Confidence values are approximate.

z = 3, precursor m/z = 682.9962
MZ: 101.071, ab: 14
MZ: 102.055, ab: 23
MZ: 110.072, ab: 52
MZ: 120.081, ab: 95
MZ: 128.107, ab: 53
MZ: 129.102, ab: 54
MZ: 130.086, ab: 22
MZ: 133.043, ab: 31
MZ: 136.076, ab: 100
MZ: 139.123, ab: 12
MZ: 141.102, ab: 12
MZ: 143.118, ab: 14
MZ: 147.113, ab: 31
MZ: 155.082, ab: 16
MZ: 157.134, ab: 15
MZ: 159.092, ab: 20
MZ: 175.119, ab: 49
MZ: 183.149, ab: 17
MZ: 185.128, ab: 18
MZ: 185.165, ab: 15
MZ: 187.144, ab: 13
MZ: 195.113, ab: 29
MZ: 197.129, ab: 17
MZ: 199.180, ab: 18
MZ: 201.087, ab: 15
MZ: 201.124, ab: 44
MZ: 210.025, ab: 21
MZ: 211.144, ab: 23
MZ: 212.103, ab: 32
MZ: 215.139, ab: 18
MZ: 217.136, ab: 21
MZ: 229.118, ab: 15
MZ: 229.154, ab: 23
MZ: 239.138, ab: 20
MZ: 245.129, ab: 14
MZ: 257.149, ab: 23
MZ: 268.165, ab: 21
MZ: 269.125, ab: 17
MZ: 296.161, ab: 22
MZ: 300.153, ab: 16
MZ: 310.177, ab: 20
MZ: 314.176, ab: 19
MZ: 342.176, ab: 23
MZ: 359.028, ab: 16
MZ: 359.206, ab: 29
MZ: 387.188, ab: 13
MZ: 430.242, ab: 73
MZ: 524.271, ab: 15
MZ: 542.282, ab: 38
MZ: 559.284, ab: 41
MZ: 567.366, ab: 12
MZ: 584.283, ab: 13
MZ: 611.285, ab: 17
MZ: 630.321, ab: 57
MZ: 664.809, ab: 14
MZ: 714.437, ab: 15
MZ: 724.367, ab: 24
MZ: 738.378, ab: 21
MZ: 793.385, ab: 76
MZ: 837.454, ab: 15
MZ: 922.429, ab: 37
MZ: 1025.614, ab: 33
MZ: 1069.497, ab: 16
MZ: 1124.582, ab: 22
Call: [+42.0106]-ITGLDPAGPNFEYAEAPSR
Chance of being right: 99%
Other candidates: none
Molecular formula: C91H135N23O31
Intensity explained: 56%
Measured neutral mass: 2045.967 Da
Stretches of unproven order: I1-T2, G3-D5, P6-N10, P17-S18
Fragment matches: 175.119 is y(1), 359.206 is y(3), 430.242 is y(4), 559.284 is y(5), 630.321 is y(6), 793.385 is y(7), 922.429 is y(8), 1069.497 is y(9), 257.149 is b(2), 542.282 is b(5), 342.176 is y(3)-17, 239.138 is b(2)-18, 296.161 is b(3)-18, 524.271 is b(5)-18, 128.107 is a(1), 229.154 is a(2), 155.082 is internal GP, 201.087 is internal AE, 201.124 is internal LD-28, 212.103 is internal PN, 229.118 is internal LD, 269.125 is internal GPN, 387.188 is internal TGLD, 584.283 is internal PAGPNF, 102.055 is immonium E, 120.081 is immonium F, 136.076 is immonium Y

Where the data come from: Sample from Homo sapiens. Sample conditions: material: ejaculated spermatozoa. Protease used: trypsin. Dissociation method: HCD.